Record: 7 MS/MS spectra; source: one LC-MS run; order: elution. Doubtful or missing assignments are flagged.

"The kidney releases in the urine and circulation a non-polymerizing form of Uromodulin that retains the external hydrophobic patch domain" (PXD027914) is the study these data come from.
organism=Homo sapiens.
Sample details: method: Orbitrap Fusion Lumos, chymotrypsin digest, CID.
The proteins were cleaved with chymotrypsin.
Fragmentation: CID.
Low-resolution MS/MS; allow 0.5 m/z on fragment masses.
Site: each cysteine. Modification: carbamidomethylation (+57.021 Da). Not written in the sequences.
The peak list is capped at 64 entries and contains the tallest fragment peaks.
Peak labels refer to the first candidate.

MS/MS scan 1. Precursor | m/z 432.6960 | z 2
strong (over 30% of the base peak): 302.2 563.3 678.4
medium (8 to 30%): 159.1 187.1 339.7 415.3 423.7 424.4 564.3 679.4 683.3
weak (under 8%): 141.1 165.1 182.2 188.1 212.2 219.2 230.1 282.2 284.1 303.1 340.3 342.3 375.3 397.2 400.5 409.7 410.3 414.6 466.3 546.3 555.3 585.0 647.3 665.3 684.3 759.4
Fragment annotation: a2 (159.1); y1 (182.2); b2 (187.1); y4 2+ (282.2); b3-H2O (284.1); b3 (302.2); y5 2+ (339.7); prec-H2O 2+ (423.7); y3 (466.3); b5 (555.3); y4 (563.3); y4 13C (564.3); y5 (678.4); y5 13C (679.4); b6 (683.3); b6 13C (684.3)
Possible peptides:
  DADPRQY (99%)

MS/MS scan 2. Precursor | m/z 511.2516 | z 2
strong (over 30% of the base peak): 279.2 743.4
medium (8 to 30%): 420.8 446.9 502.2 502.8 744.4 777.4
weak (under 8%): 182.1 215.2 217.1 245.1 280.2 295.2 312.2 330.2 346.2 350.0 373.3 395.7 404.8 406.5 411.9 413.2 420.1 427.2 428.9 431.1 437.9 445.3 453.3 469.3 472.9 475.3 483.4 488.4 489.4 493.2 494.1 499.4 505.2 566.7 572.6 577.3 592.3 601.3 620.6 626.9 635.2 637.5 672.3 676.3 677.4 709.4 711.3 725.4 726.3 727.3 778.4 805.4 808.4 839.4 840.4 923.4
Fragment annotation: y1 (182.1); b2 (245.1); y2 (279.2); b3 (346.2); b8 2+ (420.8); b4-H2O (427.2); prec-H2O 2+ (502.2); y5 (577.3); b5 (601.3); b6 (672.3); y6 (676.3); y6 13C (677.4); b7-NH3 (726.3); b7 (743.4); b7 13C (744.4); y7 (777.4); y7 13C (778.4); b8 (840.4)
Possible peptides:
  DETVRAAPY (99%)

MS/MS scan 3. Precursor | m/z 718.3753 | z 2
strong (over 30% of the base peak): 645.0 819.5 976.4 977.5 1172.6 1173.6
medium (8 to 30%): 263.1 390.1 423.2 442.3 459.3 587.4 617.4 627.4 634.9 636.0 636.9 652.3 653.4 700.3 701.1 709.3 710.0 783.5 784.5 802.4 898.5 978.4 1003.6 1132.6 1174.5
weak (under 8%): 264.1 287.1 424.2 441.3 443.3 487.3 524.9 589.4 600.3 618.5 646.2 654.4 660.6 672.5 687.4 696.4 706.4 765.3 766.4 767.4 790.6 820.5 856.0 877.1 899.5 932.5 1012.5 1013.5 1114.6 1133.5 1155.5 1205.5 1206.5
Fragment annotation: b2-NH3 (287.1); b4-NH3 (487.3); a5 (589.4); b5-NH3 (600.3); b5 (617.4); b5 13C (618.5); b12 2+ or y12-H2O 2+ (636.0); y12 2+ (645.0); b6-H2O (696.4); prec-H2O 2+ (709.3); y8-NH3 (802.4); y8 (819.5); y8 13C (820.5); b9-NH3 (898.5); b9-NH3 13C (899.5); y9 (932.5); y10 (1003.6); y11 (1132.6); y11 13C (1133.5)
Possible peptides:
  FREALPGSGQARF (99%)

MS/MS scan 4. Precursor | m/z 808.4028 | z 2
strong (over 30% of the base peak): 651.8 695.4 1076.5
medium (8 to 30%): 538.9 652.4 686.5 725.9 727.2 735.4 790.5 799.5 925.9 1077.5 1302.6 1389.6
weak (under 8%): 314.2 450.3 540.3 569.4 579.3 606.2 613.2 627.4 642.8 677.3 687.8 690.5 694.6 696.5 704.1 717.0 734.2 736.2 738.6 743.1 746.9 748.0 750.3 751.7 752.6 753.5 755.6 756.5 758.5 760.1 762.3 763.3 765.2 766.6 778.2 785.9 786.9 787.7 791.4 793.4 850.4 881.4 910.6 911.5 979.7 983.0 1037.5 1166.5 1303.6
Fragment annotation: b3 (314.2); y4 (450.3); y10 2+ (538.9); b5 (540.3); y5 (579.3); y12 2+ (651.8); y13-H2O 2+ (686.5); y13 2+ (695.4); b14 2+ (725.9); y7 (735.4); y7 13C (736.2); prec-H2O 2+ (799.5); y8 (850.4); b8 (881.4); b10 (1037.5); y10 (1076.5); y10 13C (1077.5); b11 (1166.5); y12 (1302.6); y12 13C (1303.6); y13 (1389.6)
Possible peptides:
  LLSPEPEDGVEGRAF (99%)

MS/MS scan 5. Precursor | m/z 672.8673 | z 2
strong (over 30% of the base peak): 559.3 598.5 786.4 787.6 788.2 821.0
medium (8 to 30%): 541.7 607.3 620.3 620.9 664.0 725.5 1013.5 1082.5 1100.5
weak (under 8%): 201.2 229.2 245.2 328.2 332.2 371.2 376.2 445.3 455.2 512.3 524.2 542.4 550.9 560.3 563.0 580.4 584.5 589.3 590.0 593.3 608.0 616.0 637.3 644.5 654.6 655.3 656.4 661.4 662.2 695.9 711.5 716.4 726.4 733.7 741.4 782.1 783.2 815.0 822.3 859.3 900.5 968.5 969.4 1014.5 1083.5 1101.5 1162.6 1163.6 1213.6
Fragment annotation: y2 (245.2); y3 (332.2); y4 (445.3); b5-NH3 (542.4); b5 (559.3); b5 13C (560.3); b11-H2O 2+ (598.5); b11 2+ (607.3); y11-H2O 2+ (620.3); b6 (656.4); prec-H2O 2+ (664.0); y7 (786.4); y7 13C (787.6); b8 (900.5); b9 (1013.5); b9 13C (1014.5); b10-H2O (1082.5); b10 (1100.5); b10 13C (1101.5); b11 (1213.6)
Possible peptides:
  STKEIPDEISIL (99%)

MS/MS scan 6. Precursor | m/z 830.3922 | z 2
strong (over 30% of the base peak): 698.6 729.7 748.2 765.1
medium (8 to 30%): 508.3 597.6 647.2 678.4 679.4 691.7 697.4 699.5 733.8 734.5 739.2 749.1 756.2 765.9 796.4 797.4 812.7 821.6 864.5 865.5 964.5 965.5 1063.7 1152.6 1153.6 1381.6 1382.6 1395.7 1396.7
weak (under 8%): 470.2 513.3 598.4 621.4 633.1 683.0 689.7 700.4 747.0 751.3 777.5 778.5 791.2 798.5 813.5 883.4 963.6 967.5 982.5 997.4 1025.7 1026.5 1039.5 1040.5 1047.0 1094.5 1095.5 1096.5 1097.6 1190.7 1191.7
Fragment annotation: b6 (621.4); a8 (751.3); y7-NH3 (777.5); y7-NH3 13C (778.5); prec-H2O 2+ (821.6); y8-NH3 (864.5); y8-NH3 13C (865.5); b10-H2O (963.6); b10-NH3 (964.5); b10-NH3 13C (965.5); y10 (1039.5); y10 13C (1040.5); b11 (1094.5); y11 (1096.5); y11 13C (1097.6); b14 (1381.6); b14 13C (1382.6)
Possible peptides:
  TTVDFGTGSN(+0.98)ITDAFL (85%)

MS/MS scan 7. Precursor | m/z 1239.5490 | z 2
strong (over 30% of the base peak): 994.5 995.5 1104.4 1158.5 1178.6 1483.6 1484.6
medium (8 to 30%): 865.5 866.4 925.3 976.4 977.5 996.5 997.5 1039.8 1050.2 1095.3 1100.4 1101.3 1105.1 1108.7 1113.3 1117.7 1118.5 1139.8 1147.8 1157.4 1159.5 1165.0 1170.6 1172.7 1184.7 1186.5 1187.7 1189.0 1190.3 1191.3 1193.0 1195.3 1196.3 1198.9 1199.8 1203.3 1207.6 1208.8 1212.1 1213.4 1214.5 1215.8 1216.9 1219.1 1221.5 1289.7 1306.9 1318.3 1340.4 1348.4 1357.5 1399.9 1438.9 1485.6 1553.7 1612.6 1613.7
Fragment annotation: b7 (865.5); b8-H2O (976.4); b8-NH3 (977.5); b8 (994.5); b8 13C (995.5); b10 (1178.6); y14 (1483.6); y14 13C (1484.6); y15 (1612.6); y15 13C (1613.7)
Possible peptides:
  VFQDFDLEPSQDCAGDSVTISF via the M+1 peak (60%)